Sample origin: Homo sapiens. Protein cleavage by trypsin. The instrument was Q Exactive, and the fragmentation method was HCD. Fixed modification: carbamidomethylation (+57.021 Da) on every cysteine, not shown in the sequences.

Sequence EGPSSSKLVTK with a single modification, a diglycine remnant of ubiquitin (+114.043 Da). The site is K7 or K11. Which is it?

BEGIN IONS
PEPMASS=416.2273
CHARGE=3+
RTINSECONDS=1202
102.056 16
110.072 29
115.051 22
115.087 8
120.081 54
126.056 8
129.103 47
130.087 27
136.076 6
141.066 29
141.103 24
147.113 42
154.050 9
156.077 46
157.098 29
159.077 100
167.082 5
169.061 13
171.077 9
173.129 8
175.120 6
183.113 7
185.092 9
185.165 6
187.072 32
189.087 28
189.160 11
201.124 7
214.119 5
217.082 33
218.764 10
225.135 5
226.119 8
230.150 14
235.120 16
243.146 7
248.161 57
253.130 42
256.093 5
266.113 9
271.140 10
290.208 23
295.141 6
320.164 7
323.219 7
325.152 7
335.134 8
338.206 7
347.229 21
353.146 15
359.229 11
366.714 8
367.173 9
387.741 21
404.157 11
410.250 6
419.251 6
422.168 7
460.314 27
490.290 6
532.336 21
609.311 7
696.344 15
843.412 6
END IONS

K7 is the modified position, so the peptide reads EGPSSSK[+114.0429]LVTK. The assignment to K7 agrees with y1 at 147.113, y2 at 248.161 and y4 at 460.314, while the assignment to K11 does not.

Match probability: 99%
Identified fragments: 102.056 = a1, 129.103 = y1-H2O, 130.087 = y1-NH3, 147.113 = y1, 159.077 = a2, 169.061 = b2-H2O, 187.072 = b2, 230.150 = y2-H2O, 248.161 = y2, 266.113 = b3-H2O, 347.229 = y3, 353.146 = b4-H2O, 460.314 = y4